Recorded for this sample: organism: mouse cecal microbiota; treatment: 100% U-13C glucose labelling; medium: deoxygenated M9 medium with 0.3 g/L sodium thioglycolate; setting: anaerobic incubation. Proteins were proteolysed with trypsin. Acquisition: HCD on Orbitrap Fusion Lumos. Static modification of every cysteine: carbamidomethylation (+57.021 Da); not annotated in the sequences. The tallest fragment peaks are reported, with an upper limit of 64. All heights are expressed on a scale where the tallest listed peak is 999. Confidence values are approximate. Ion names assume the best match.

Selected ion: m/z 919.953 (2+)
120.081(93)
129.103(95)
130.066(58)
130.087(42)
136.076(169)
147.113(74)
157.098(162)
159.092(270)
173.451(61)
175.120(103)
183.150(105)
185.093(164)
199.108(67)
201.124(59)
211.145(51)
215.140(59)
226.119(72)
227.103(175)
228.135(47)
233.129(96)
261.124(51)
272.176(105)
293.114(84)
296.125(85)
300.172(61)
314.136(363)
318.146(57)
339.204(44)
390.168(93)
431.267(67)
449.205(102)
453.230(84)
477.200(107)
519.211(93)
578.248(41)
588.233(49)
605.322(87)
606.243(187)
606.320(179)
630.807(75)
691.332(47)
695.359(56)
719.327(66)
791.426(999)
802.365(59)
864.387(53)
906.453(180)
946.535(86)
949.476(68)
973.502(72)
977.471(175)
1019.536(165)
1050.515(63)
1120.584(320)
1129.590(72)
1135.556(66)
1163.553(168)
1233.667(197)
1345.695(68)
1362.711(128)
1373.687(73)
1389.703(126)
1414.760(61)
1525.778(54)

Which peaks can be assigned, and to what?
y1 +R	175.120
y3 +FM	453.230
y6 +PQI	791.426
y7 +D	906.453
y8 +L	1019.536
y9 +T	1120.584
y10 +L	1233.667
y11 +E	1362.711
y12 +Y	1525.778
b2 +SP	185.093
b3 +E	314.136
b4 +Y	477.200
b5 +E	606.243
b6 +L	719.327
y11-NH3	1345.695
b3-H2O	296.125
b5-H2O	588.233
b7-H2O	802.365
a2	157.098
a4	449.205
a5	578.248
a6	691.332
internal-PE-CO	199.108
internal-LT	215.140
internal-PQ	226.119
internal-PE	227.103
internal-EY	293.114
internal-PQI	339.204
internal-PEY	390.168
internal-PEYE	519.211
imm F	120.081
imm Y	136.076

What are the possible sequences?
SPEYELTLDPQIFMR
Match confidence: confident, 99%

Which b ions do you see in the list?
b2, b3, b4, b5 and b6.

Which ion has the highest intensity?
m/z 791.426 is assigned as y6, that is, the last 6 residues (PQIFMR), charge 1+.

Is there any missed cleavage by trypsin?
No site was missed.